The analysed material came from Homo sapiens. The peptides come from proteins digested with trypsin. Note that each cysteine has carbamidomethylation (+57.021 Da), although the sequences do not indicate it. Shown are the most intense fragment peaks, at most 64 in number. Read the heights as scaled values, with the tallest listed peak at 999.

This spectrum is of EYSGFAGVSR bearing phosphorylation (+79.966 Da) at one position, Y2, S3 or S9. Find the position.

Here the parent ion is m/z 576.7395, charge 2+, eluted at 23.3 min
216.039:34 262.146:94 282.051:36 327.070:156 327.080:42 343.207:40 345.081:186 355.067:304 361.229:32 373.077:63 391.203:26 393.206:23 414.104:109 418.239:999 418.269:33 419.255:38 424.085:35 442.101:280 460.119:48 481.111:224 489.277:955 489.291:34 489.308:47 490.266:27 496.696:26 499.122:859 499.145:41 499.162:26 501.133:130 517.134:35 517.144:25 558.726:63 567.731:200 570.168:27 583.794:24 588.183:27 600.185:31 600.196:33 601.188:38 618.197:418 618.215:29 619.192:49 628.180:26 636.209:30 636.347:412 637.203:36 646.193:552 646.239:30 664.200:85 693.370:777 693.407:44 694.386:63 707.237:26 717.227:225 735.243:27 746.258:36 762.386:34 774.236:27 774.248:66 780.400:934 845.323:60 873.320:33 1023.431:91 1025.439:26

The site turns out to be Y2: EY(ph)SGFAGVSR. What is seen for b2 at 373.077 and y8 at 780.400 fits Y2 and does not fit S3. Y2 fits y4 at 418.239, y5 at 489.277 and y8 at 780.400; the alternative, S9, fails to.

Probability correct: 99%
Fragment annotation:
262.146 y2
343.207 y3-H2O
345.081 a2
355.067 b2-H2O
373.077 b2
418.239 y4
442.101 b3-H2O
460.119 b3
489.277 y5
499.122 b4-H2O
517.134 b4
567.731 prec-H2O++
636.209 a5
636.347 y6
646.193 b5-H2O
664.200 b5
693.370 y7
717.227 b6-H2O
735.243 b6
762.386 y8-H2O
774.248 b7-H2O
780.400 y8
873.320 b8-H2O
1023.431 y9